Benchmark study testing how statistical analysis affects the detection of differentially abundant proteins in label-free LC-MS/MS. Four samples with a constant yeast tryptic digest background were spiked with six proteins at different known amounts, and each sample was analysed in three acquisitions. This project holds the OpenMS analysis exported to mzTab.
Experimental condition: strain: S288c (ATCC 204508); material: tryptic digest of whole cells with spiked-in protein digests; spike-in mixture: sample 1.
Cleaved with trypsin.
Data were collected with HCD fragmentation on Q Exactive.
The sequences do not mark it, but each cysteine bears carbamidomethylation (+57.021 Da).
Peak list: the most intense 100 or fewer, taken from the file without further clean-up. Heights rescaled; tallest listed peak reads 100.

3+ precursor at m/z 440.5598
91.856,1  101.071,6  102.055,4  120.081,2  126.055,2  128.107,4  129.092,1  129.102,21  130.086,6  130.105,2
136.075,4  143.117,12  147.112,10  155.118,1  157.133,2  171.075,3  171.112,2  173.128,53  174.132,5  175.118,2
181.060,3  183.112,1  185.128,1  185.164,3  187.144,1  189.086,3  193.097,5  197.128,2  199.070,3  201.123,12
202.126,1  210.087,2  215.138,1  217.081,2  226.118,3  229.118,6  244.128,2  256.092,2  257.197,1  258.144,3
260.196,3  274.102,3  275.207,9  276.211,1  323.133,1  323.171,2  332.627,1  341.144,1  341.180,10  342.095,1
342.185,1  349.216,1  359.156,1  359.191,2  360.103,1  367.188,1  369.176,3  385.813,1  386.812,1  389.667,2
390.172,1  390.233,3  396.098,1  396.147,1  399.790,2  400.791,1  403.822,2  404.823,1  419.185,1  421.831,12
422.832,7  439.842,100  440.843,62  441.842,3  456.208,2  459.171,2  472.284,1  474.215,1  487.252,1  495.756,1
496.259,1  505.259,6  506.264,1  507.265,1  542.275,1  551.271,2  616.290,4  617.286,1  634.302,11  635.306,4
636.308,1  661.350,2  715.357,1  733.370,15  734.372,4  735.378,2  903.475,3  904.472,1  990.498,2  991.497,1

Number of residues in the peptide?
It contains 12 residues.

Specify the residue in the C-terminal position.
Lysine (K).

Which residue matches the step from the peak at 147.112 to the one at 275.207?
The interval measures 128.095 and matches lysine (K), residue mass 128.095.

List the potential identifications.
TVESGIVEDDKK (0.99)

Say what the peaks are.
102.055 imm. E, 129.102 y1-H2O, 130.086 y1-NH3, 130.105 y1-H2O isotope, 143.117 internal GI-CO, 147.112 y1, 171.112 internal GI, 173.128 a2, 174.132 a2 isotope, 183.112 b2-H2O, 189.086 internal ES-CO, 199.070 internal ES-H2O, 201.123 b2, 202.126 b2 isotope, 217.081 internal ES, 229.118 internal VE, 244.128 y4-H2O^2+, 256.092 internal ESG-H2O, 257.197 y2-H2O, 258.144 internal SGI, 274.102 internal ESG, 275.207 y2, 276.211 y2 isotope, 359.156 internal DDK, 360.103 internal EDD, 367.188 y6^2+, 390.233 y3, 456.208 b5-H2O, 459.171 internal VEDD, 474.215 b5, 487.252 y4-H2O, 495.756 y9^2+, 496.259 y9^2+ isotope, 505.259 y4, 506.264 y4 isotope, 507.265 y4 2nd isotope, 551.271 y10-H2O^2+, 616.290 y5-H2O, 634.302 y5, 635.306 y5 isotope, 636.308 y5 2nd isotope, 715.357 y6-H2O, 733.370 y6, 734.372 y6 isotope, 735.378 y6 2nd isotope, 903.475 y8, 904.472 y8 isotope, 990.498 y9, 991.497 y9 isotope